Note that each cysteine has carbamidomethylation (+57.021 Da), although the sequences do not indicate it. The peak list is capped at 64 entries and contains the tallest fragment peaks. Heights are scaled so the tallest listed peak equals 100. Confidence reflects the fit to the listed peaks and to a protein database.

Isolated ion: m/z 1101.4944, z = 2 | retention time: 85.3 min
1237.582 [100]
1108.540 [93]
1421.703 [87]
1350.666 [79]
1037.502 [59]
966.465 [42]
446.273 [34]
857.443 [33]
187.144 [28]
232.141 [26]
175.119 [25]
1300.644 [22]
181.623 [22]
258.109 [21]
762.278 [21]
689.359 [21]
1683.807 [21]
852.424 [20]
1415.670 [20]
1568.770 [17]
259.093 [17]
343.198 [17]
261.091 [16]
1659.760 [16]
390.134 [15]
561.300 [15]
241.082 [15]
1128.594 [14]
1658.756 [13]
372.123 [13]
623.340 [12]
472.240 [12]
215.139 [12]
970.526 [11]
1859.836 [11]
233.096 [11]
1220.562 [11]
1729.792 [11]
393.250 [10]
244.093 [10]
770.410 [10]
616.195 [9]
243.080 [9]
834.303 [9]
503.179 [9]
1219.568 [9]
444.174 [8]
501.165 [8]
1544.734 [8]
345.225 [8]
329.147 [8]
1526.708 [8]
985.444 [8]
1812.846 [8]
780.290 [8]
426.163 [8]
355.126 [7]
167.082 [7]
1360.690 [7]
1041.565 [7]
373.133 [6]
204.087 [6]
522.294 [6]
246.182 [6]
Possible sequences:
1. EMEENFALEAANYQDTIGR selected as M+1 | 60%
2. EMEEN[+0.9840]FALEAANYQDTIGR | 30%
Protein: Vimentin (VIM, P48670); Species: Cricetulus griseus
Labelled peaks under the best match: {"y1 +R": 175.119, "y2 +G": 232.141, "y3 +I": 345.225, "y4 +T": 446.273, "y5 +D": 561.300, "y6 +Q": 689.359, "y7 +Y": 852.424, "y8 +N": 966.465, "y9 +A": 1037.502, "y10 +A": 1108.540, "y11 +E": 1237.582, "y12 +L": 1350.666, "y13 +A": 1421.703, "y14 +F": 1568.770, "b2 +EM": 261.091, "b3 +E": 390.134, "b6 +ENF": 780.290, "y11-H2O": 1219.568, "y11-NH3": 1220.562, "b2-H2O": 243.080, "b3-H2O": 372.123, "b4-H2O": 501.165, "b5-NH3": 616.195, "b6-H2O": 762.278, "b7-NH3": 834.303, "a2": 233.096, "internal TI-CO": 187.144, "internal TI": 215.139, "internal EE-H2O": 241.082, "internal EN": 244.093, "internal EE": 259.093, "internal EEN-H2O": 355.126, "internal EEN": 373.133}

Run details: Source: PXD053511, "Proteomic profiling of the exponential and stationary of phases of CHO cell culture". Species of origin: Cricetulus griseus. Sample details: strain: CHO-K1GS (non-antibody producing); material: cell pellet; medium: CD FortiCHO with 4 mM L-glutamine; treatment: cycloheximide before harvest; dose: 100 µg/ml for 5 min; time: 96 h (exponential phase). The proteins were cleaved with trypsin. Spectra from Orbitrap Eclipse, fragmentation method HCD.